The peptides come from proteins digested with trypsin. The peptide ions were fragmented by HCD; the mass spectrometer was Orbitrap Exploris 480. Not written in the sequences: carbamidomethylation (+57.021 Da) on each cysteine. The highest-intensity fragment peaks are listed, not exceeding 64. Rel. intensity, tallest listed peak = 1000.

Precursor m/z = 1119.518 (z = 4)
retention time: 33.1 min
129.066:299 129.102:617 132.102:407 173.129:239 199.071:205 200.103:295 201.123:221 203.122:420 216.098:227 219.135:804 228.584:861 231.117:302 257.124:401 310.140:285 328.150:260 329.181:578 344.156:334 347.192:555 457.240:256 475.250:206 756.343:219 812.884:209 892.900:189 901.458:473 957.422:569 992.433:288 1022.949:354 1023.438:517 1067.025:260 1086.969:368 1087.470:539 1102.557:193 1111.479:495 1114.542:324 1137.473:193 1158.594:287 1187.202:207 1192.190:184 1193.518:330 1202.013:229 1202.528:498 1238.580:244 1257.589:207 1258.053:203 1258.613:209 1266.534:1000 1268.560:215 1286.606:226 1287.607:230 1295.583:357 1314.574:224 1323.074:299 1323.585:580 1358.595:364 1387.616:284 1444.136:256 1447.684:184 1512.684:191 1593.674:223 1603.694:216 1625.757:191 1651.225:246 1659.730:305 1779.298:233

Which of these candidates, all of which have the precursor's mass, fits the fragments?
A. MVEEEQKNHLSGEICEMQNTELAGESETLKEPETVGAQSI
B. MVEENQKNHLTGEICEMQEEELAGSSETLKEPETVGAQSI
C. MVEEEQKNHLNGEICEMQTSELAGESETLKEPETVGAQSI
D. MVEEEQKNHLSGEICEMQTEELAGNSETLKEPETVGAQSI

Candidate D, MVEEEQKNHLSGEICEMQTEELAGNSETLKEPETVGAQSI. Matching the b and y ions to the spectrum gives 17 for A, 9 for B, 11 for C and 21 for D.

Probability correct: 0.99
Assigned peaks:
| m/z | ion |
|---|---|
| 1266.53 | b21^2 |
| 219.14 | y2 |
| 1323.59 | b22^2 isotope |
| 329.18 | y3-H2O |
| 957.42 | b16^2 |
| 347.19 | y3 |
| 1087.47 | b18^2 isotope |
| 901.46 | y9 |
| 203.12 | a2 |
| 132.10 | y1 |
| 257.12 | GAQ internal |
| 1086.97 | b18^2 |
| 1358.60 | b23^2 |
| 1022.95 | b17^2 |
| 344.16 | GAQS internal |
| 231.12 | b2 |
| 129.07 | AG internal |
| 1323.07 | b22^2 |
| 200.10 | AQ internal |
| 1158.59 | y11 |
| 310.14 | PET-H2O internal |
| 328.15 | PET internal |
| 1444.14 | b25^2 |
| 457.24 | y5-H2O |
| 1238.58 | b10 |
| 1779.30 | b31-NH3^2 |
| 1202.01 | b20^2 |
| 216.10 | QS internal |
| 1286.61 | y35^3 |
| 1314.57 | b22-NH3^2 |
| 1593.67 | b28-H2O^2 |
| 201.12 | y2-H2O |
| 756.34 | b13^2 |
| 812.88 | b14^2 |
| 475.25 | y5 |
| 892.90 | b15^2 |
| 1192.19 | b31^3 |